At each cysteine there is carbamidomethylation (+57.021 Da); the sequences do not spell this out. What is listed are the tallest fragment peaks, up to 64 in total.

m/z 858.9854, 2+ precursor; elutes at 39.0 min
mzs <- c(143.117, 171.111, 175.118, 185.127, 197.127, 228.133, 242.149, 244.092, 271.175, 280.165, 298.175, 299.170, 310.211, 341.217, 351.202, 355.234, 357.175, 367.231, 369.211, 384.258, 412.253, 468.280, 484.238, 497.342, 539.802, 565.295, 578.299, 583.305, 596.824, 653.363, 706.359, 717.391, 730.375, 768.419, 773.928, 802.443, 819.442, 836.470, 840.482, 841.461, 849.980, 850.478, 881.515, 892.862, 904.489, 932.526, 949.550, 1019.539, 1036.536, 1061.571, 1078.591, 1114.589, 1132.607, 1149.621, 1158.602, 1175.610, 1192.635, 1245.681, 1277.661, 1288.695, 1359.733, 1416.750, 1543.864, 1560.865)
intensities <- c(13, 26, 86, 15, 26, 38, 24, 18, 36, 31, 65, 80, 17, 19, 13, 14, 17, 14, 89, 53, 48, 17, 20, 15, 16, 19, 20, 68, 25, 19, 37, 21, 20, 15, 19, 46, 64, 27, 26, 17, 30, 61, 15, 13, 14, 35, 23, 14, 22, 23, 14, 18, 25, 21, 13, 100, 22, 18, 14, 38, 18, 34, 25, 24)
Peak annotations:
a2	143.12
b2	171.11
y1	175.12
internal AI	185.13
internal IN	228.13
internal IQ	242.15
internal NE	244.09
internal AIN	299.17
b4	341.22
internal IIQ	355.23
internal INE	357.18
a5	384.26
b5	412.25
y8²⁺	539.80
y4-NH3	578.30
y9²⁺	596.82
y10²⁺	653.36
y5-NH3	706.36
y12²⁺	717.39
b8	768.42
y13²⁺	773.93
y14²⁺	802.44
y6-NH3	819.44
y6	836.47
p-H2O²⁺	849.98
p-NH3²⁺	850.48
y7-NH3	932.53
y7	949.55
y8-NH3	1061.57
y8	1078.59
y9-NH3	1175.61
y9	1192.64
y10-NH3	1288.70
y11-NH3	1359.73
y12-NH3	1416.75
Likeliest peptide: IGLGAINEIIQTYRR - 0.99
Modifications: none | Elemental formula: C76H129N23O22 | Matched intensity: 61% | Backbone bonds with an ion: 10 of 14 | Protein's organism: Flavobacterium johnsoniae | Order not fixed by the main ion series: I10-R14

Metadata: The analysed material came from Flavobacterium johnsoniae UW101. Recorded for this sample: strain: UW101; material: soluble fraction; extract: SDS-PAGE gel bands, trypsin digest. The protease used was trypsin. Measurements were performed with Orbitrap Fusion Lumos as the instrument.